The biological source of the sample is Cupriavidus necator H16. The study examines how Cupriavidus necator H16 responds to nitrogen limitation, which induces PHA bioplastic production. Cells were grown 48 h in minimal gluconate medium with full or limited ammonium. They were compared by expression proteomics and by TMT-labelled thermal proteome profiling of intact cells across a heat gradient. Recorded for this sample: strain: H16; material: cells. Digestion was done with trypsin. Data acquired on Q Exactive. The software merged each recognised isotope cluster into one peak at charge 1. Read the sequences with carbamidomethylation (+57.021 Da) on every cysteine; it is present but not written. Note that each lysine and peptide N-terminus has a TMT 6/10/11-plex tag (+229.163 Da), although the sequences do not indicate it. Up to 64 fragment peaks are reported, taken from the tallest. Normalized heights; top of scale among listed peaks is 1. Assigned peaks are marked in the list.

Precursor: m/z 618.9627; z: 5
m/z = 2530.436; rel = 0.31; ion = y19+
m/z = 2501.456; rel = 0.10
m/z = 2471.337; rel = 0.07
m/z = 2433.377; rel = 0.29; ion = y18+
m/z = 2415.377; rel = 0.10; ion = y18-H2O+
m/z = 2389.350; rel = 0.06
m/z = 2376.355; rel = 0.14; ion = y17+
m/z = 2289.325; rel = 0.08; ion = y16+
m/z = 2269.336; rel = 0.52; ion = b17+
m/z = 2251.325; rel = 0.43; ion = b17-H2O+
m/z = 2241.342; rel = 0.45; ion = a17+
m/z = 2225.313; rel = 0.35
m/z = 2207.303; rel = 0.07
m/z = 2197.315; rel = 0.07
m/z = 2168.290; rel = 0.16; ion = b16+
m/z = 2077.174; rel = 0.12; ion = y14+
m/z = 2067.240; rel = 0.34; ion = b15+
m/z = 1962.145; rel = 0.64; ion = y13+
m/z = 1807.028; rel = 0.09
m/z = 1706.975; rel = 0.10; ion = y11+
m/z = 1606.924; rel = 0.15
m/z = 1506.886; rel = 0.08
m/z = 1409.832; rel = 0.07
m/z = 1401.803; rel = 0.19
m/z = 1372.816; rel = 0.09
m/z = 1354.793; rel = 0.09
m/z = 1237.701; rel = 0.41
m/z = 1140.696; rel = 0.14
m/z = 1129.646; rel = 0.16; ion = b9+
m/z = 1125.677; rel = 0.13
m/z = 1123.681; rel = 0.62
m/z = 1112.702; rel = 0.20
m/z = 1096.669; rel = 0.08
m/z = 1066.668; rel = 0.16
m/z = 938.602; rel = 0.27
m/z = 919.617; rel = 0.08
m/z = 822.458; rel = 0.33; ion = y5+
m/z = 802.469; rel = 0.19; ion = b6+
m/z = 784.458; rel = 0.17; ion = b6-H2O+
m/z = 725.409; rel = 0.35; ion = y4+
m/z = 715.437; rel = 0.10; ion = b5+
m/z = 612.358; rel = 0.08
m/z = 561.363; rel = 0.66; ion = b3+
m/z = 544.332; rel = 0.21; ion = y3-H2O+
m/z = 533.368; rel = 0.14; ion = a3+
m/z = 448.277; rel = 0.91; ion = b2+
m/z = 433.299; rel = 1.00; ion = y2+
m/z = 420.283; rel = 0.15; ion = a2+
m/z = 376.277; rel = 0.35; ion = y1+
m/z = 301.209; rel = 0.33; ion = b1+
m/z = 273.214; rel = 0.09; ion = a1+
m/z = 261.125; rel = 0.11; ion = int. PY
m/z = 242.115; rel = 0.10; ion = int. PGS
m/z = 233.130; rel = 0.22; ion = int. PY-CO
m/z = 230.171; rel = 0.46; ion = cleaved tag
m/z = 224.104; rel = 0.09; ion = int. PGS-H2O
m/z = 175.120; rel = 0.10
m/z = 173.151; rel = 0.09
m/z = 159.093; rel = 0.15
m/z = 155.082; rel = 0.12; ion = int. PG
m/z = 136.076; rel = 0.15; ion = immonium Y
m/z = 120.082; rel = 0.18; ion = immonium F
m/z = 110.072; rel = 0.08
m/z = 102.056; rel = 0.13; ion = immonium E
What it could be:
1. AFLPGSLVDVRPIKDTTPYEGK 99%
Modified residues: only the fixed ones
Calculated monoisotopic mass: 3089.7734 Da
Precursor error: +1.2 ppm
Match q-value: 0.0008
Protein: 30S ribosomal protein S1 (rpsA, Q0KDH6)
Position in protein: 134-155
Taxon: Cupriavidus necator
Neutral mass: 3089.777 Da
Order not fixed by the main ion series: L7-V8, V10-R11, P12-D15, Y19-E20